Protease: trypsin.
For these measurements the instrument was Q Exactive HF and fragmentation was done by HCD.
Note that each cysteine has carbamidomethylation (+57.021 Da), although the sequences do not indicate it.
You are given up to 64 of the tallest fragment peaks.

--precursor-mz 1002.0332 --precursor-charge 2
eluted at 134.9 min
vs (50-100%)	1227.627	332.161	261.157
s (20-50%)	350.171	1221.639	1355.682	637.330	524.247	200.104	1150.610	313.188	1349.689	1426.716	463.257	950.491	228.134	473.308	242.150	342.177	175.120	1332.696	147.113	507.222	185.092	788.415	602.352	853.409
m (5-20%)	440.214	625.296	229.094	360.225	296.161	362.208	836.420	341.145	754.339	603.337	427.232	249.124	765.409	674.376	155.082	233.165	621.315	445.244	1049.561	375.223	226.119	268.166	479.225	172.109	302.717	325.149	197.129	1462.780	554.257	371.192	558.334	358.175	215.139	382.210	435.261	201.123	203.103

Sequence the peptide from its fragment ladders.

Precursor at m/z 1002.0332 and 2+, hence neutral mass 2002.052 Da.

Here is the y series, read from the C-terminus and starting from water plus a proton (19.018):
y1 147.113: +128.095 = K
y2 261.157: +114.044 = N
y3 360.225: +99.068 = V
y4 473.308: +113.083 = L/I
y5 602.352: +129.044 = E
y6 765.409: +163.057 = Y
y8 950.491: +185.082 = a gap that fits A + N, or G + Q (order open)
y9 1049.561: +99.070 = V
y10 1150.610: +101.049 = T
y11 1221.639: +71.029 = A
y12 1349.689: +128.050 = Q
y13 1462.780: +113.091 = L/I
Going from the last y ion to the whole peptide (MH+): 540.28 = residues not identified by this step

b ladder from the N-terminus, baseline proton = 1.007:
b2 200.104: +199.097 = a gap that fits A + Q (order open)
b3 313.188: +113.084 = L/I
b4 427.232: +114.044 = N

Given the precursor mass, the b ion at 427.232 and the y ion at 1462.780 break bonds that are 114.05 apart: N

That gives [199.097]LNNLQATV[185.082]YELVNK; these steps do not settle the rest. Read L as L or I.

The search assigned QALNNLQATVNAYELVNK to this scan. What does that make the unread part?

QA accounts for the 199.097 gap (calc. 199.096).
NA accounts for the 185.082 gap (calc. 185.080).
Total: 2002.048 Da calculated, 2002.052 Da from the precursor.

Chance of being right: 0.99
Marked peaks:
  147.113 y1
  172.109 a2
  200.104 b2
  261.157 y2
  296.161 b3-NH3
  313.188 b3
  342.177 int(LNN)
  360.225 y3
  427.232 b4
  473.308 y4
  524.247 b5-NH3
  602.352 y5
  637.330 b6-NH3
  765.409 y6
  836.420 b8-NH3
  950.491 y8
  1049.561 y9
  1150.610 y10
  1221.639 y11
  1332.696 y12-NH3
  1349.689 y12
  1462.780 y13